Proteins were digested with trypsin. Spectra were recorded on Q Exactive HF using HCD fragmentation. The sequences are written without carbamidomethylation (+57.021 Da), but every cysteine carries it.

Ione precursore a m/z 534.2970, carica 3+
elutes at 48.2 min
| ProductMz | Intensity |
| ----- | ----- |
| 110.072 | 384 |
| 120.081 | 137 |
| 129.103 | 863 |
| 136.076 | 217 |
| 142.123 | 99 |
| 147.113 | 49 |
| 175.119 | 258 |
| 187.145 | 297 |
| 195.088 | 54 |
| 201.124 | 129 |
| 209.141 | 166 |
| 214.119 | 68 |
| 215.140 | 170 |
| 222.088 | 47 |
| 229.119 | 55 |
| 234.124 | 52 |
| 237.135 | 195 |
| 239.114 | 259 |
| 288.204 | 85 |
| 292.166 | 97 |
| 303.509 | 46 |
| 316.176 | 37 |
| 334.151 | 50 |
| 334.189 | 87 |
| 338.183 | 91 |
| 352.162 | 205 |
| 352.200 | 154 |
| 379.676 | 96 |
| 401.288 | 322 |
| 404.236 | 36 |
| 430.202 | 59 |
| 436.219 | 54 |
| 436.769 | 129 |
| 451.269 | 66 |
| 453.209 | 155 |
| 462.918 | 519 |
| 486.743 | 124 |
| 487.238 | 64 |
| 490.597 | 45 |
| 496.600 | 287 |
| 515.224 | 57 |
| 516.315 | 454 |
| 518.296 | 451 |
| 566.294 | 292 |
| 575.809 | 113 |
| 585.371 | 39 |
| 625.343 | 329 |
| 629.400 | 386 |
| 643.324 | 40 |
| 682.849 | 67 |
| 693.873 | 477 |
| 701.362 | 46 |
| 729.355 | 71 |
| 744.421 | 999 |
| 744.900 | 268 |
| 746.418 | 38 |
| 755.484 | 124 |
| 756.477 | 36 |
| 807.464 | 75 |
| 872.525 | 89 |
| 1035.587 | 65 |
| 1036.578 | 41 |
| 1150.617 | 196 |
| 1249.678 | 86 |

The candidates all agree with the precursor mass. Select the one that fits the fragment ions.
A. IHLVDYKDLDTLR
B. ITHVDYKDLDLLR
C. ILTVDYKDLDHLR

Option: B; peptide: ITHVDYKDLDLLR. Matched b and y ions by option: 2 for A, 21 for B and 2 for C.

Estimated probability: 99%
Matched peaks:
m/z 110.072: immonium H
m/z 136.076: immonium Y
m/z 175.119: y1+
m/z 187.145: a2+
m/z 201.124: int. DL-CO
m/z 209.141: int. HV-CO
m/z 215.140: b2+
m/z 229.119: int. DL
m/z 237.135: int. HV
m/z 239.114: int. TH
m/z 288.204: y2+
m/z 292.166: int. YK
m/z 334.189: b3-H2O+
m/z 338.183: int. THV
m/z 352.162: int. HVD
m/z 352.200: b3+
m/z 401.288: y3+
m/z 436.769: y7++
m/z 451.269: b4+
m/z 453.209: int. THVD
m/z 462.918: y11+++
m/z 486.743: b8++
m/z 496.600: y12+++
m/z 515.224: int. HVDY
m/z 516.315: y4+
m/z 518.296: y8++
m/z 566.294: b5+
m/z 575.809: y9++
m/z 625.343: y10++
m/z 629.400: y5+
m/z 693.873: y11++
m/z 701.362: a6+
m/z 729.355: b6+
m/z 744.421: y6+
m/z 872.525: y7+
m/z 1035.587: y8+
m/z 1150.617: y9+
m/z 1249.678: y10+